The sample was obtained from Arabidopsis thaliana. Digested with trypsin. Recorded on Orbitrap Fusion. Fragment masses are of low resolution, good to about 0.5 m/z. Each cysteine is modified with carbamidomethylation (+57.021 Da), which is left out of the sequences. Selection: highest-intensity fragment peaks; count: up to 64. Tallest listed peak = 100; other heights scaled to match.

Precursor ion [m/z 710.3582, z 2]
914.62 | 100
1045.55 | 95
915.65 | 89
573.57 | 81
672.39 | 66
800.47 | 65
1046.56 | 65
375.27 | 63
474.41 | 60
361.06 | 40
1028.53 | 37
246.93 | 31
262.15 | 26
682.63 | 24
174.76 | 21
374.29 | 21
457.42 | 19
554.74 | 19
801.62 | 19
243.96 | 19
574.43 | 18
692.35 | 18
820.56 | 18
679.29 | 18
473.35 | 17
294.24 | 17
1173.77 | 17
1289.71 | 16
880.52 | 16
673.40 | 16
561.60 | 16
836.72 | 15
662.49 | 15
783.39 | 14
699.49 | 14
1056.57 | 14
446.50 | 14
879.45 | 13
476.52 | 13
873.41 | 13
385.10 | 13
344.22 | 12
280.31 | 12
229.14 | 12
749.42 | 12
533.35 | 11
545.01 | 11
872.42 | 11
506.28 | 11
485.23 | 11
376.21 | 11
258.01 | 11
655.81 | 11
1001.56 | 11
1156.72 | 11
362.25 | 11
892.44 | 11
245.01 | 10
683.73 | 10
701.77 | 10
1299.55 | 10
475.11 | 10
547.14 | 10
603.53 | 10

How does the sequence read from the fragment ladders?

Neutral precursor mass: 1418.702 Da, from m/z 710.3582 at charge 2+.

y-ion ladder, read starting at the C-terminus, from H2O plus a proton (19.018):
y2 262.15: +243.13 = perhaps D + K/Q, or E + N, or G + W, or R + S (order unknown)
y3 361.06: +98.91 = V
y4 474.41: +113.35 = L/I
y5 573.57: +99.16 = V
y6 672.39: +98.82 = V
y7 800.47: +128.08 = K/Q
y8 914.62: +114.15 = N
y9 1045.55: +130.93 = M
y10 1173.77: +128.22 = K/Q
From: last y ion; to: whole peptide (MH+); difference: 245.94 = perhaps D + M, or F + V, or M(+15.99) + V (order unknown)

b series, reading in from the N-terminus, initial value a proton (1.007):
b2 246.93: +245.92 = perhaps D + M, or F + V, or M(+15.99) + V (order unknown)
b3 375.27: +128.34 = K/Q
b4 506.28: +131.01 = M

Combined: [gap 245.92](K/Q)MN(K/Q)VVLV[gap 243.13]. These steps give only the mass of each gap. L = Leu or Ile.

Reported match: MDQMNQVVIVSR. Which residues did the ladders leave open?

The gap of 245.92 is MD, calculated 246.067.
The gap of 243.13 is SR, calculated 243.133.
Its calculated mass is 1418.701 Da, and the precursor gives 1418.702.

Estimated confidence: 0.99
Assigned peaks: 229.14: b2-H2O+ | 246.93: b2+ | 262.15: y2+ | 344.22: y3-NH3+ | 361.06: y3+ | 362.25: y3+ iso1 | 375.27: b3+ | 376.21: b3+ iso1 | 474.41: y4+ | 506.28: b4+ | 573.57: y5+ | 574.43: y5+ iso1 | 672.39: y6+ | 673.40: y6+ iso1 | 783.39: y7-NH3+ | 800.47: y7+ | 801.62: y7+ iso1 | 914.62: y8+ | 1045.55: y9+ | 1046.56: y9+ iso1 | 1173.77: y10+